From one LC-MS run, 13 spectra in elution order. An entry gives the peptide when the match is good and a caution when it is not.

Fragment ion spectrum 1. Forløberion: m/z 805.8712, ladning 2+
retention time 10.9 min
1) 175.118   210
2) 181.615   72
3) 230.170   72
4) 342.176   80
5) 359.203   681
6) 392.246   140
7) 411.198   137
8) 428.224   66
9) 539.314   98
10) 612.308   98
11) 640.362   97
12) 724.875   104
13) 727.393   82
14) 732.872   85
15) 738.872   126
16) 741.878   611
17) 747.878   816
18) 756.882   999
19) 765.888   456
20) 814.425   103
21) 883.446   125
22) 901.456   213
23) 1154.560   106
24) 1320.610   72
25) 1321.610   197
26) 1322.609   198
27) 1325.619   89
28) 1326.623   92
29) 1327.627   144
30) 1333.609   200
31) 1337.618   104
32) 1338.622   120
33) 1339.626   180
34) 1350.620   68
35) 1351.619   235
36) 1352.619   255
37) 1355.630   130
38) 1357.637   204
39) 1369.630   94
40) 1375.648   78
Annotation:
y1+ 175.118
y3-NH3+ 342.176
y3+ 359.203
b1+ 392.246
y4-H3PO4+ 428.224
b2+ 539.314
y6-H3PO4+ 612.308
b3+ 640.362
b4+ 727.393
p-H3PO4++ 756.882
b5+ 814.425
b6-H2O+ 883.446
b6+ 901.456
b9-H3PO4+ 1154.560
Putative peptide: [TMTpro]-SFTSSSPSS[Phospho]PSR (95%)

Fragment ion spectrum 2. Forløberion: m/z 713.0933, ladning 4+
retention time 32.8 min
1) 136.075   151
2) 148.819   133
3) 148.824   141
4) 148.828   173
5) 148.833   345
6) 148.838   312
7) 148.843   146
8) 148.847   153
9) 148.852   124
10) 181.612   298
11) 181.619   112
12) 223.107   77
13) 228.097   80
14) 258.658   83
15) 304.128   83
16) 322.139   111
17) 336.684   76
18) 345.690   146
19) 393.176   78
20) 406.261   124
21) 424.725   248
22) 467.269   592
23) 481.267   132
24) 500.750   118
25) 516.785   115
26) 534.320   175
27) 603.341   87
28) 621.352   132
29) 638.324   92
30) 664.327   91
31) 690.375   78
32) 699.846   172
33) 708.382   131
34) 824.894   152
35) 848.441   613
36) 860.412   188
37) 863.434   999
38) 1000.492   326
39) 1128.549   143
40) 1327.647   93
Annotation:
immonium Y 136.075
internal ASY-H2O 304.128
internal ASY 322.139
internal AASY 393.176
b1+ 406.261
y9++ 500.750
b2+ 534.320
b3-H2O+ 603.341
b3+ 621.352
y6+ 638.324
y12++ 664.327
b4-H2O+ 690.375
y13++ 699.846
b4+ 708.382
y15++ 824.894
b6-H3PO4+ 848.441
y16++ 860.412
y8+ 863.434
y9+ 1000.492
y10+ 1128.549
y12+ 1327.647
Putative peptide: [TMTpro]-TQSSAS[Phospho]LAASYAAQQHPQAAASYR (90%); [TMTpro]-TQSS[Phospho]ASLAASYAAQQHPQAAASYR (10%)
The peaks do not settle the modification site.

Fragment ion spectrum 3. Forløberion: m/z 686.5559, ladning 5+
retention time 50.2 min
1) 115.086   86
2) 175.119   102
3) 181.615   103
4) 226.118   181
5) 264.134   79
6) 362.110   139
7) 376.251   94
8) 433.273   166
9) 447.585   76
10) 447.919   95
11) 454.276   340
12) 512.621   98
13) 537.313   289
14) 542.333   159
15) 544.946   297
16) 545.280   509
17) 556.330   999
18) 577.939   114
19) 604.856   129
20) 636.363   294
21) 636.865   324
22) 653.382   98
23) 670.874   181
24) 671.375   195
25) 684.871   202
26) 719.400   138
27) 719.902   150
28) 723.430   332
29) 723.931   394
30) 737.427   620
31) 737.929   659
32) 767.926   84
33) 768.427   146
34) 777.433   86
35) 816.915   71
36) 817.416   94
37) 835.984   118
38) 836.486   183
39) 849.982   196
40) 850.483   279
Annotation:
y1+ 175.119
internal PPS[Phospho] 362.110
b1+ 376.251
y8++ 454.276
y10-H3PO4++ 537.313
b9++ 556.330
b10++ 604.856
y12-H3PO4++ 636.363
y12-H3PO4++ 13C 636.865
b11++ 653.382
b13++ 737.427
b13++ 13C 737.929
b14-NH3++ 777.433
y15-H3PO4++ 816.915
y15-H3PO4++ 13C 817.416
b15++ 849.982
b15++ 13C 850.483
Putative peptide: [TMTpro]-AATAARPPAPPPAPQPPS[Phospho]PTPS[Phospho]PPRPTLAR (80%); [TMTpro]-AATAARPPAPPPAPQPPSPT[Phospho]PS[Phospho]PPRPTLAR (5%)
The peaks do not settle the modification site.

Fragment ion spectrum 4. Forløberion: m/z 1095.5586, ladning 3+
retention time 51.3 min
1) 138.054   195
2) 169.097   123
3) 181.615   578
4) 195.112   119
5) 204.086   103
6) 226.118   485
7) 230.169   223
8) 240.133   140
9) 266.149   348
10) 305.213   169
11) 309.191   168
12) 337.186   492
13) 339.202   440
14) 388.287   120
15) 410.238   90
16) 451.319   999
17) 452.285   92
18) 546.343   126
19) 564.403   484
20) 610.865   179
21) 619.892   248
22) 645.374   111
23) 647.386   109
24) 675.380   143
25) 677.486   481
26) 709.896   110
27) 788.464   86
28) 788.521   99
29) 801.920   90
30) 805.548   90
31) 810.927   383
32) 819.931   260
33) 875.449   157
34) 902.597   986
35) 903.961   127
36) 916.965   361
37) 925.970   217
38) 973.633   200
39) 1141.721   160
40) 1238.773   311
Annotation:
internal PA 169.097
internal PP 195.112
internal PQ 226.118
internal PAA 240.133
internal PPA 266.149
intact tag 305.213
internal PPAA 337.186
internal PQL 339.202
internal APQL 410.238
y1+ 451.319
internal PQLI 452.285
b4-H3PO4++ 546.343
y2+ 564.403
b5-H3PO4++ 610.865
y9++ 619.892
y3+ 677.486
y4-NH3+ 788.521
y4+ 805.548
b9-H3PO4++ 819.931
y5+ 902.597
y6+ 973.633
y8+ 1141.721
y9+ 1238.773
Putative peptide: [TMTpro]-K[TMTpro]RES[Phospho]ESESDET[Phospho]PPAAPQLIK[TMTpro] (95%)

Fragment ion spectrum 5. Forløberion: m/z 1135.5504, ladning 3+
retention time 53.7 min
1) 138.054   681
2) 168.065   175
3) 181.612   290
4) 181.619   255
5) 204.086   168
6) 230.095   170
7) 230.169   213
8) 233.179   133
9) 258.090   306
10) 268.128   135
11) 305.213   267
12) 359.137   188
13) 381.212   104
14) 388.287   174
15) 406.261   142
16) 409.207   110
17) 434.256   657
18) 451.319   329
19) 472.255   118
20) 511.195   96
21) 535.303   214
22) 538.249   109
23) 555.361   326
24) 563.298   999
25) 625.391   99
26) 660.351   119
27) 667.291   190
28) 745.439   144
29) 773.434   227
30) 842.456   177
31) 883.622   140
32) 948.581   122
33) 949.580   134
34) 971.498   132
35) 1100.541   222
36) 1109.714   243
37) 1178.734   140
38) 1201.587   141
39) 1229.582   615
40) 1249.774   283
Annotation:
internal PC[Carbamidomethyl]-CO 230.095
internal PC[Carbamidomethyl] 258.090
intact tag 305.213
internal PC[Carbamidomethyl]T 359.137
a1+ 406.261
b1+ 434.256
y1+ 451.319
a2+ 535.303
y4++ 555.361
b2+ 563.298
y6-H3PO4++ 625.391
b3+ 660.351
a4+ 745.439
b4+ 773.434
b5-H3PO4+ 842.456
y2+ 883.622
b6-H3PO4+ 971.498
b7-H3PO4+ 1100.541
y4+ 1109.714
y5-H3PO4+ 1178.734
b8-H3PO4+ 1229.582
y6-H3PO4+ 1249.774
Putative peptide: [TMTpro]-EEPLS[Phospho]EEEPC[Carbamidomethyl]TSTAIAS[Phospho]PEK[TMTpro]K[TMTpro] (98%)

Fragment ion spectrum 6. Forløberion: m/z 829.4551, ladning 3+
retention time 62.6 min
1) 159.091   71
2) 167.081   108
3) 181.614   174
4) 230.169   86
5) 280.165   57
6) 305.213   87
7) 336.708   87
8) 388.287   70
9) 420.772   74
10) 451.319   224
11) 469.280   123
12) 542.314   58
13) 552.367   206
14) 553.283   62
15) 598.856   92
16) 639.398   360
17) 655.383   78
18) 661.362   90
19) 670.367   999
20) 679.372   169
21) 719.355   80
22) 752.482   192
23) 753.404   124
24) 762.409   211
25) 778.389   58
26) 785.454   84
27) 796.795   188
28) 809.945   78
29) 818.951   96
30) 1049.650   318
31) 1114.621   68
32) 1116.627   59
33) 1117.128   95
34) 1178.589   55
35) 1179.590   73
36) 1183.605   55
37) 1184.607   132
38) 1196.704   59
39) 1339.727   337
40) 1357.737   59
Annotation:
intact tag 305.213
b4++ 336.708
y1+ 451.319
b7-H3PO4++ 469.280
y2+ 552.367
y3+ 639.398
b4-NH3+ 655.383
b11-H3PO4++ 670.367
b11++ 719.355
y4+ 752.482
b13-H3PO4++ 762.409
p-H3PO4+++ 796.795
b14-H3PO4++ 818.951
y7+ 1049.650
b11-H3PO4+ 1339.727
Putative peptide: [TMTpro]-GGPRPVS[Phospho]SSIDPSLLSTK[TMTpro] (85%)

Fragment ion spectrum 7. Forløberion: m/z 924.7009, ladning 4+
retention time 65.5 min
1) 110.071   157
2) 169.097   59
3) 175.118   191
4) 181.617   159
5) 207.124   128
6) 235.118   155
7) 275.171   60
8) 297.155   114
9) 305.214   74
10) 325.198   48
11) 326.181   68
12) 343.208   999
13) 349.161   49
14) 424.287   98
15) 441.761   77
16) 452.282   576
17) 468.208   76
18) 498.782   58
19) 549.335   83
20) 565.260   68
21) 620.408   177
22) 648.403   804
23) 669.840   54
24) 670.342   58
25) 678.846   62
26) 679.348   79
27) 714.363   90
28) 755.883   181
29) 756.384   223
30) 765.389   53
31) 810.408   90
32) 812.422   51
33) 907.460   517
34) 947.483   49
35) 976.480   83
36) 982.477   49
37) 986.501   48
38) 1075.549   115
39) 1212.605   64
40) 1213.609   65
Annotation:
immonium H 110.071
internal PA 169.097
y1+ 175.118
internal PH-CO 207.124
internal PH 235.118
internal PAQ 297.155
intact tag 305.214
y3-H2O+ 325.198
y3-NH3+ 326.181
y3+ 343.208
internal PHN 349.161
a1+ 424.287
b5++ 441.761
b1+ 452.282
internal PPSAD 468.208
b6++ 498.782
b2+ 549.335
internal PPPSAD 565.260
a3+ 620.408
b3+ 648.403
b10-H2O++ 669.840
b10-H2O++ 13C 670.342
b10++ 678.846
b10++ 13C 679.348
b11++ 714.363
b12-H2O++ 755.883
b12-H2O++ 13C 756.384
y8+ 810.408
b13-H2O++ 812.422
y9+ 907.460
y10-H3PO4+ 976.480
y11-H3PO4+ 1075.549
y12-H3PO4+ 1212.605
y12-H3PO4+ 13C 1213.609
Putative peptide: [TMTpro]-FPVPHNGSSEATLPAQM[Oxidation]STLHVS[Phospho]PPPSADPAR (85%)

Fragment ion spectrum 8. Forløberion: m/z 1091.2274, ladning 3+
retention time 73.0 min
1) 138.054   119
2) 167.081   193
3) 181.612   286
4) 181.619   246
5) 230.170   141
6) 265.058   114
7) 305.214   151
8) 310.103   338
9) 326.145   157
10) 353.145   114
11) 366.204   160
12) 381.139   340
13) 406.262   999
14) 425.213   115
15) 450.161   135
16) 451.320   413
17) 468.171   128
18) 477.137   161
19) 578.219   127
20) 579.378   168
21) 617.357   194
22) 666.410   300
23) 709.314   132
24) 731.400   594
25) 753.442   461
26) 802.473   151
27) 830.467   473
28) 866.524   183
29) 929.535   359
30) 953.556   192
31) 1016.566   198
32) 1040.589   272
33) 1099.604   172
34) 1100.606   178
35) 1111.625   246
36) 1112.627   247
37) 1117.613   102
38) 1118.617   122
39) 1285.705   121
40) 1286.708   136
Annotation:
internal PS[Phospho] 265.058
intact tag 305.214
internal PNN 326.145
b1+ 406.262
internal PNNV 425.213
y1+ 451.320
internal PS[Phospho]PD 477.137
y2+ 579.378
b3+ 617.357
y3+ 666.410
b4+ 731.400
y4+ 753.442
a5+ 802.473
b5+ 830.467
y5+ 866.524
b6+ 929.535
y6+ 953.556
b7+ 1016.566
y7+ 1040.589
b8-H2O+ 1099.604
b8-H2O+ 13C 1100.606
y8+ 1111.625
y8+ 13C 1112.627
b8+ 1117.613
b8+ 13C 1118.617
b10+ 1285.705
b10+ 13C 1286.708
Putative peptide: [TMTpro]-TPNNVVSTPAPS[Phospho]PDASQLASSLSSQK[TMTpro] (80%); [TMTpro]-TPNNVVSTPAPSPDAS[Phospho]QLASSLSSQK[TMTpro] (15%)
The peaks do not settle the modification site.

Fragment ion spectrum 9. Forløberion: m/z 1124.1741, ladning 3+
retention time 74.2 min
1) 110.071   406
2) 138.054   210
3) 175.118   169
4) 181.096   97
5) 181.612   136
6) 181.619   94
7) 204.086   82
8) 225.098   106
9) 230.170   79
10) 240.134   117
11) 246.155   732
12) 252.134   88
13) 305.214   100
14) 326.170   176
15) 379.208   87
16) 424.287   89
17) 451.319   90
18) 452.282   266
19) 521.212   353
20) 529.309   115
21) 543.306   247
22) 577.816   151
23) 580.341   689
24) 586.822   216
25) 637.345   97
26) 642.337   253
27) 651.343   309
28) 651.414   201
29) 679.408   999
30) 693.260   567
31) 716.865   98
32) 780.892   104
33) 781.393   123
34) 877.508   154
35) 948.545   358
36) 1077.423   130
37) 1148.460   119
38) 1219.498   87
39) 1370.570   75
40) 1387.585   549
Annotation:
immonium H 110.071
y1+ 175.118
y3++ 181.096
internal HS 225.098
internal PAA 240.134
y2+ 246.155
intact tag 305.214
internal PLD 326.170
a1+ 424.287
b1+ 452.282
y4+ 521.212
b7++ 543.306
b8-H2O++ 577.816
b2+ 580.341
b8++ 586.822
b9-H2O++ 642.337
b9++ 651.343
a3+ 651.414
b3+ 679.408
y6+ 693.260
b10++ 716.865
b11++ 780.892
b11++ 13C 781.393
b5+ 877.508
b6+ 948.545
y10-H3PO4+ 1077.423
y11-H3PO4+ 1148.460
y12-H3PO4+ 1219.498
y14-H3PO4+ 1387.585
Putative peptide: [TMTpro]-FQVPTAHSEMQPLDPAAASIS[Phospho]DGDC[Carbamidomethyl]DAR (60%); [TMTpro]-FQVPTAHSEMQPLDPAAAS[Phospho]ISDGDC[Carbamidomethyl]DAR (40%)
The peaks do not settle the modification site.

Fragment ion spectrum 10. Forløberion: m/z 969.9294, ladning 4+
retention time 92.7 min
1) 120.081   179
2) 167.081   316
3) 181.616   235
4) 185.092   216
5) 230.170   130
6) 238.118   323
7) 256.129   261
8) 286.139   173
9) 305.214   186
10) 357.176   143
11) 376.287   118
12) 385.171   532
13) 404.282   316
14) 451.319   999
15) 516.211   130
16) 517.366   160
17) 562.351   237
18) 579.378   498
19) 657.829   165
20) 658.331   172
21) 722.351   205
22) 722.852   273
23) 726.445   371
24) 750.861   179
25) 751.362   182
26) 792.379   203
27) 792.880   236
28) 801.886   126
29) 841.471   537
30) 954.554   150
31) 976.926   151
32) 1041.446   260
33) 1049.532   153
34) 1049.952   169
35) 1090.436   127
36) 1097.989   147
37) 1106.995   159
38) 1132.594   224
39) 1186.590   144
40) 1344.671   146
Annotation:
immonium F 120.081
intact tag 305.214
a1+ 376.287
b1+ 404.282
y1+ 451.319
b2+ 517.366
y2-NH3+ 562.351
y2+ 579.378
b9++ 657.829
b9++ 13C 658.331
b10++ 722.351
b10++ 13C 722.852
y3+ 726.445
b11++ 750.861
b11++ 13C 751.362
b12-H3PO4++ 792.379
b12-H3PO4++ 13C 792.880
y4+ 841.471
y5+ 954.554
b7+ 1049.532
b8+ 1186.590
Putative peptide: [TMTpro]-VLSGNC[Carbamidomethyl]NHQEGT[Phospho]SSDDELPS[Phospho]AEMIDFQK[TMTpro] (20%); [TMTpro]-VLSGNC[Carbamidomethyl]NHQEGT[Phospho]SS[Phospho]DDELPSAEMIDFQK[TMTpro] (15%); [TMTpro]-VLSGNC[Carbamidomethyl]NHQEGT[Phospho]S[Phospho]SDDELPSAEMIDFQK[TMTpro] (15%); [TMTpro]-VLSGNC[Carbamidomethyl]NHQEGTSS[Phospho]DDELPS[Phospho]AEMIDFQK[TMTpro] (15%)
The peaks do not settle the modification site.

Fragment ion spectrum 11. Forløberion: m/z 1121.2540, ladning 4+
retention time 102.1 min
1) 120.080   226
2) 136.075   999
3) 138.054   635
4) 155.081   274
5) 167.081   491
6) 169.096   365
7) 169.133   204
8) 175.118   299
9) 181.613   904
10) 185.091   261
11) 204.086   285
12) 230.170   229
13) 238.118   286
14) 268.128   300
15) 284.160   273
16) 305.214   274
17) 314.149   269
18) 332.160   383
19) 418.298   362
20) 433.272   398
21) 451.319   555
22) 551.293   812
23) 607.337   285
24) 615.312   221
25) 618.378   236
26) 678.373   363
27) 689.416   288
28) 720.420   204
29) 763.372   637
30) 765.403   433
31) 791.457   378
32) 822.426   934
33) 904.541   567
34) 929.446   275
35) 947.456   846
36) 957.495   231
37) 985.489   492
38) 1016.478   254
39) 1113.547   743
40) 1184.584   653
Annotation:
immonium F 120.080
immonium Y 136.075
internal PG 155.081
internal PS-H2O 167.081
internal AP 169.096
y1+ 175.118
internal PS 185.091
internal PVS 284.160
intact tag 305.214
internal PSF-H2O 314.149
internal PSF 332.160
b1+ 433.272
y5+ 551.293
b3+ 607.337
internal PSFPVS 615.312
b4+ 678.373
y7+ 763.372
b5+ 765.403
b6+ 822.426
y9-H2O+ 929.446
y9+ 947.456
a7+ 957.495
b7+ 985.489
y10-H3PO4+ 1016.478
b8+ 1113.547
b9+ 1184.584
Putative peptide: [TMTpro]-QSSASGYQAPSTPSFPVSPAYYPGLSS[Phospho]PATS[Phospho]PSPDSAAFR (25%); [TMTpro]-QSSASGYQAPSTPSFPVS[Phospho]PAYYPGLSSPATS[Phospho]PSPDSAAFR (15%); [TMTpro]-QSSASGYQAPST[Phospho]PSFPVSPAYYPGLSSPATS[Phospho]PSPDSAAFR (10%); [TMTpro]-QSSASGYQAPSTPSFPVSPAYYPGLS[Phospho]SPATS[Phospho]PSPDSAAFR (10%)
The peaks do not settle the modification site.

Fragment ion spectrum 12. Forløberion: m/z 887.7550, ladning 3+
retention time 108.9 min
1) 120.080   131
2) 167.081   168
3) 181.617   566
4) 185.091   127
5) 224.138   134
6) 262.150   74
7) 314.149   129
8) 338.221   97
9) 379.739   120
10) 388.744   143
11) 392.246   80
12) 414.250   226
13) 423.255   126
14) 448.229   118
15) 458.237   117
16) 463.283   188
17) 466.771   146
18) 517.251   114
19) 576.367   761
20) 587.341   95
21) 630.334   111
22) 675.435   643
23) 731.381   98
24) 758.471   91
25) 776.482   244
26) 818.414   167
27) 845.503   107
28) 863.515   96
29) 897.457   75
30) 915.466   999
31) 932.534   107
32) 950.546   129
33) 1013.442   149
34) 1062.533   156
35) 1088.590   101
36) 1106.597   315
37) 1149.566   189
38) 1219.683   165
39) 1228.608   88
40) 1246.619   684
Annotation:
immonium F 120.080
internal PS-H2O 167.081
internal PS 185.091
y2+ 262.150
b1+ 392.246
y3+ 448.229
y8-H3PO4++ 458.237
b2+ 463.283
y4-H3PO4+ 517.251
b3+ 576.367
y5-H3PO4+ 630.334
b4+ 675.435
y6-H3PO4+ 731.381
b5-H2O+ 758.471
b5+ 776.482
y7-H3PO4+ 818.414
b6-H2O+ 845.503
b6+ 863.515
y8-H3PO4+ 915.466
b7-H2O+ 932.534
b7+ 950.546
y8+ 1013.442
y9-H3PO4+ 1062.533
b9-H3PO4+ 1106.597
y10-H3PO4+ 1149.566
b10-H3PO4+ 1219.683
y11-H3PO4+ 1246.619
Putative peptide: [TMTpro]-SALVTSSSS[Phospho]LPSFPSTLS[Phospho]WSR (45%); [TMTpro]-SALVTSSS[Phospho]SLPSFPSTLS[Phospho]WSR (35%); [TMTpro]-SALVTSS[Phospho]SSLPSFPSTLS[Phospho]WSR (15%)
The peaks do not settle the modification site.

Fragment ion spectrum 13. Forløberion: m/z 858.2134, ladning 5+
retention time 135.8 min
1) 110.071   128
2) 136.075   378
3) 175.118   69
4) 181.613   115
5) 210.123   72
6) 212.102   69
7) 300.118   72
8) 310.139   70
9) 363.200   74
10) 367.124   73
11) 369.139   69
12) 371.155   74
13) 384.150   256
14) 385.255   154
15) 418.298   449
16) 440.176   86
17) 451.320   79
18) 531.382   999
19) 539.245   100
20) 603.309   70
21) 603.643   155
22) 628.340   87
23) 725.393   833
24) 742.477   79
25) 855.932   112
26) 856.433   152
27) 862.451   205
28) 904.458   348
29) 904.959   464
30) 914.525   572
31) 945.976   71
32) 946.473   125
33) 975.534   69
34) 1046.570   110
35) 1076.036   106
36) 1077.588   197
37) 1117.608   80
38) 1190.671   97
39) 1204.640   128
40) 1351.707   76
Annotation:
immonium H 110.071
immonium Y 136.075
y1+ 175.118
internal PN 212.102
internal PSD 300.118
internal PPD 310.139
y7++ 363.200
internal PSDA 371.155
internal PNGD 384.150
y3+ 385.255
b1+ 418.298
b2+ 531.382
y17+++ 603.309
y6+ 628.340
y7+ 725.393
b4+ 742.477
y16++ 855.932
y16++ 13C 856.433
y8+ 862.451
y17++ 904.458
y17++ 13C 904.959
b6+ 914.525
y18-H3PO4++ 945.976
y18-H3PO4++ 13C 946.473
y9+ 975.534
y10+ 1046.570
b7+ 1077.588
y11+ 1117.608
b8+ 1190.671
y12+ 1204.640
y13+ 1351.707
Putative peptide: [TMTpro]-LLPNGDYLNVS[Phospho]PSDAVTTGT[Phospho]PPDFFSAALHPGGEPLR (55%); [TMTpro]-LLPNGDYLNVSPS[Phospho]DAVTTGT[Phospho]PPDFFSAALHPGGEPLR (10%); [TMTpro]-LLPNGDYLNVS[Phospho]PS[Phospho]DAVTTGTPPDFFSAALHPGGEPLR (10%); [TMTpro]-LLPNGDYLNVSPSDAVT[Phospho]TGT[Phospho]PPDFFSAALHPGGEPLR (5%)
The peaks do not settle the modification site.

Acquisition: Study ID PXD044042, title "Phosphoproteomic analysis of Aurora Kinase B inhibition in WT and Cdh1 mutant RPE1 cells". Sample source (organism): Homo sapiens. Experimental condition: strain: RPE1; material: cells; tmt mix: wild type and Cdh1 mutant, barasertib and untreated. The protein sample was treated with trypsin for digestion. The instrument was Orbitrap Eclipse, and the fragmentation method was HCD.